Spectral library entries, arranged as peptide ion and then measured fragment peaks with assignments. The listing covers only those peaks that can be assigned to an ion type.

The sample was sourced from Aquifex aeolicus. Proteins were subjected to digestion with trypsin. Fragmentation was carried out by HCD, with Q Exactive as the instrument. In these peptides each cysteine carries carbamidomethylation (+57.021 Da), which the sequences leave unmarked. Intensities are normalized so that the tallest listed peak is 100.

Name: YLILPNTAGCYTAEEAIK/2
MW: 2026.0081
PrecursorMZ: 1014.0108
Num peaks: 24
199.181 4 internal LI-28
212.102 9 internal PN
227.174 6 internal LI
249.160 29 a2
260.198 3 y2
277.154 100 b2
313.151 8 internal PNT
340.260 4 internal LIL
390.239 60 b3
660.359 5 y6
753.853 6 y14-18^2
754.353 8 y14-18^2 isotope
761.404 5 y7
762.854 34 y14^2
819.395 17 y15^2
924.470 7 y8
1084.504 5 y9
1141.524 24 y10
1313.607 9 y12
1349.646 9 b12-18
1427.648 9 y13
1506.689 7 y14-18
1524.700 100 y14
1637.777 9 y15
ID confidence: 99%

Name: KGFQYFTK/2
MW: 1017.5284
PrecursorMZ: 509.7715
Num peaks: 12
230.149 17 y2-18
248.161 55 y2
395.229 24 y3
444.225 14 b4-17
501.258 53 prec-17^2
558.293 23 y4
624.318 15 b5
686.350 20 y5
754.363 15 b6-17
771.376 24 b6
872.431 17 b7
890.439 100 y7
ID confidence: 99%

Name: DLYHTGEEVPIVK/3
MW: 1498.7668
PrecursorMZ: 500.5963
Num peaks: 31
183.149 15 internal PI-28
201.123 100 a2
211.144 20 internal PI
228.170 3 y2-18
228.662 26 y4^2
229.118 12 b2
231.097 6 internal EE-28
239.114 3 internal HT
241.081 9 internal EE-18
246.181 29 y2
259.092 5 internal EE
273.134 7 internal YH-28
301.129 37 internal YH
310.212 12 internal VPI
359.264 6 y3
402.176 6 internal YHT
456.318 68 y4
529.238 6 b4
545.797 8 y10-18^2
554.803 10 y10^2
555.386 10 y5
627.330 14 y11-18^2
636.338 10 y11^2
796.441 4 y7-17
798.338 8 b7-18
816.351 22 b7
870.494 9 y8
927.379 6 b8-18
945.392 29 b8
953.527 4 y9-18
971.538 17 y9
ID confidence: 99%